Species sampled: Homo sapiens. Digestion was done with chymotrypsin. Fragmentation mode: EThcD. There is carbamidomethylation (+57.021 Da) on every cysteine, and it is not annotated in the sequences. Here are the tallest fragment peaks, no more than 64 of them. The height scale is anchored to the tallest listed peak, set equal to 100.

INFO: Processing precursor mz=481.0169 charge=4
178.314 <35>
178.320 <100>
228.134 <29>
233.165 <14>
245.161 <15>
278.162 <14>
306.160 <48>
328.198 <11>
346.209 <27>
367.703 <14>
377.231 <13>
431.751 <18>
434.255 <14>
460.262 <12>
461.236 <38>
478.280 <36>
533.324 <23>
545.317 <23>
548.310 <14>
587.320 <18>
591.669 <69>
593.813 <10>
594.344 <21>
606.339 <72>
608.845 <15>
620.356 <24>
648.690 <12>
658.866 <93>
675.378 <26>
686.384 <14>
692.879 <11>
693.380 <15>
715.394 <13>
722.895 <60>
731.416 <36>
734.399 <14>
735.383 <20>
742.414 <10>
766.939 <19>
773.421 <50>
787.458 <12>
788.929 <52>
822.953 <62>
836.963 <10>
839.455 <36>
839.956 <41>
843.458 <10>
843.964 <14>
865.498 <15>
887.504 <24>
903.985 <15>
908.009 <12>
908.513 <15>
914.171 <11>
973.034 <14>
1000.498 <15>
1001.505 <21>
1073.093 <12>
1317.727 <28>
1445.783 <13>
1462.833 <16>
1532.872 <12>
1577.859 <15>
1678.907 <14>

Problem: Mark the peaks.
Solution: c11²⁺ 658.866 | z5 606.339 | c15³⁺ 591.669 | c14²⁺ 822.953 | c12²⁺ 722.895 | z13²⁺ 788.929 | c13²⁺ 773.421 | z14²⁺ iso1 839.956 | c4 461.236 | z4 478.280 | z12²⁺ 731.416 | z14²⁺ 839.455 | b2 228.134 | c3 346.209 | y11²⁺ 675.378 | c10²⁺ 594.344 | z6 735.383 | z12+H 1462.833 | c2 245.161 | z13+H 1577.859 | z14+H 1678.907 | z2 278.162 | c6 686.384 | z3 377.231

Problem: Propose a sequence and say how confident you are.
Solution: VQTDKPIYKPEQTVKF
ID confidence: almost certain, 99%

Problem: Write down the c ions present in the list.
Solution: c2, c3, c4, c6, c10, c11, c12, c13, c14 and c15.

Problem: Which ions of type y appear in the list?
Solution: y11.

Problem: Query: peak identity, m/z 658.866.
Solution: The peak at m/z 658.866 is assigned to c11²⁺, which represents the first 11 residues (VQTDKPIYKPE), charge 2+.